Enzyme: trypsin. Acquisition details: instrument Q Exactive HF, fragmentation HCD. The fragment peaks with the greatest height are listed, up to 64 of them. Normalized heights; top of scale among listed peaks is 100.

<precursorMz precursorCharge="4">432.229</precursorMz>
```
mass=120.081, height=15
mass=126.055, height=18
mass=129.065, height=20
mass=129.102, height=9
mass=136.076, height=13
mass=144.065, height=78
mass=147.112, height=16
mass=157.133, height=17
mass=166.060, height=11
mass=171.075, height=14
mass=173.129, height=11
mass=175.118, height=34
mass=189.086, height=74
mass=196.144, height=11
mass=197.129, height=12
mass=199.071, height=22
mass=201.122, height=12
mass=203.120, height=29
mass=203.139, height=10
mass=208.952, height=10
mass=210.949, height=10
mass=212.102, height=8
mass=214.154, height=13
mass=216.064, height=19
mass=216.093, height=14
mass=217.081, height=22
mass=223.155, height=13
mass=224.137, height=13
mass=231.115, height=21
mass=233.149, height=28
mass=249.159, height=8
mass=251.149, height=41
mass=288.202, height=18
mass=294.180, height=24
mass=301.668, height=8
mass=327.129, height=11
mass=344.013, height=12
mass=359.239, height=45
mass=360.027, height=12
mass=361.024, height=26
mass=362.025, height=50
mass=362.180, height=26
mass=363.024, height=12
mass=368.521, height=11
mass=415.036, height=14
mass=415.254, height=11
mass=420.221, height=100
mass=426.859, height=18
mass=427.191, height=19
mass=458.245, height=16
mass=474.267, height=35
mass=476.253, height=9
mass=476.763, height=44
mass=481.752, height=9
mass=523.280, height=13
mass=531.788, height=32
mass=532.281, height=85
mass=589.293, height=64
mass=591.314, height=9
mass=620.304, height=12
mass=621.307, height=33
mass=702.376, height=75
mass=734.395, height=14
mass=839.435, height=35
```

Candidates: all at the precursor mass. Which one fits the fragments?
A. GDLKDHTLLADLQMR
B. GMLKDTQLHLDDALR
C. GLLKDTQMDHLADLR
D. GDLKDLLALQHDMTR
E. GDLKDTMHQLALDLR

B (GMLKDTQLHLDDALR).

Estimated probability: 99%
Ion assignments: y7^2+ at 420.221, y9-NH3^2+ at 532.281, y6 at 702.376, y5 at 589.293, y3 at 359.239, y8^2+ at 476.763, y7 at 839.435, y4 at 474.267, y1 at 175.118, y9-H2O^2+ at 531.788, y2 at 288.202, y10^2+ at 591.314